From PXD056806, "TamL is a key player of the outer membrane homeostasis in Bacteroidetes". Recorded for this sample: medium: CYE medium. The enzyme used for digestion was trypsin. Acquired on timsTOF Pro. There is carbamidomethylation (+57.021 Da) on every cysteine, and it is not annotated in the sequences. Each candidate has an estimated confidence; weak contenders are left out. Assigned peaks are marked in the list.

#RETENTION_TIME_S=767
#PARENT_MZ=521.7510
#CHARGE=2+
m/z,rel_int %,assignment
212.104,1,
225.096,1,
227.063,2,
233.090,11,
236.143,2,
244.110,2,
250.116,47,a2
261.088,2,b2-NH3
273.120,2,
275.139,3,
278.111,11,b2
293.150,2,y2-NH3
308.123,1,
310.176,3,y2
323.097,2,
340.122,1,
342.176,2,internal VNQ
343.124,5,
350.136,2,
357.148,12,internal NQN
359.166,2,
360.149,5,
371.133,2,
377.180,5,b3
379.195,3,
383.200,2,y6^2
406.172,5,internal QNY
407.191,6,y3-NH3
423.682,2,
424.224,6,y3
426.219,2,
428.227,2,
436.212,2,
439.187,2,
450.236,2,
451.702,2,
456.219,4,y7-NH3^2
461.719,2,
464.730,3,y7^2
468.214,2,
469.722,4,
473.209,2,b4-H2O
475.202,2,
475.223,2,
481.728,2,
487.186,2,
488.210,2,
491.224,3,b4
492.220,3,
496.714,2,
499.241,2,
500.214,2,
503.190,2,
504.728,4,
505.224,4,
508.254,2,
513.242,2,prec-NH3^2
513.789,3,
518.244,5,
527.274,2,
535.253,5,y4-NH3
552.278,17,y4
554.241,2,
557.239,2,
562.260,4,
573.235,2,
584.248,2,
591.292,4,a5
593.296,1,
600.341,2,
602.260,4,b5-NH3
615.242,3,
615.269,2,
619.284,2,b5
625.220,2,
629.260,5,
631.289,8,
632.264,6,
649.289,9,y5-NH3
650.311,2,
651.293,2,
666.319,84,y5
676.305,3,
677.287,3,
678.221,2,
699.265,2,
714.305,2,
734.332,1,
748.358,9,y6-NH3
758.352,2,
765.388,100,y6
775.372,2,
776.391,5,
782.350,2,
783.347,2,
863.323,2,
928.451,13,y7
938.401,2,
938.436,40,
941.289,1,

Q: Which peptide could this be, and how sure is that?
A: NYVNQNYK
ID confidence: 99%
Could also be: -

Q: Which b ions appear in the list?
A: b2, b3, b4 and b5.

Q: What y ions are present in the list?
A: y2, y3, y4, y5, y6 and y7.